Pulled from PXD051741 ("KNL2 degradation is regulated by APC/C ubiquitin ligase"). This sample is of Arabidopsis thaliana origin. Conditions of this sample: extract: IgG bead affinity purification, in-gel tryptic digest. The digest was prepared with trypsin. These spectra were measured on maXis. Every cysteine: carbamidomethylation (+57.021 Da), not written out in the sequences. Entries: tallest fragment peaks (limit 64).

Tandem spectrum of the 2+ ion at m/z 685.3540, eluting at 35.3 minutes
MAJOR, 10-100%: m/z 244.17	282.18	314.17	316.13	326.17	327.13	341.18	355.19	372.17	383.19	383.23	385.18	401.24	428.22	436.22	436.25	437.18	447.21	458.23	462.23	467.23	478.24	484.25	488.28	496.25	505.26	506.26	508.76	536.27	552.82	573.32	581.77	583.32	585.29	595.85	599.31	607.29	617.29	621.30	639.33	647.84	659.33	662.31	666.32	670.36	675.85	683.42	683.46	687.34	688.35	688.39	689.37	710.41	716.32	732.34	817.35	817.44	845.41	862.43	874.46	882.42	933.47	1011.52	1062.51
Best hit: TASVHGLTDIAER
How sure: likely, 75%
Peak assignments: 488.28: y4 | 817.44: y7 | 874.46: y8 | 1011.52: y9 | 506.26: y9^2+ | 599.31: y11^2+ | 496.25: b5 | 882.42: b9 | 585.29: y5-H2O | 687.34: y6-NH3 | 341.18: b4-H2O | 478.24: b5-H2O | 314.17: IAE internal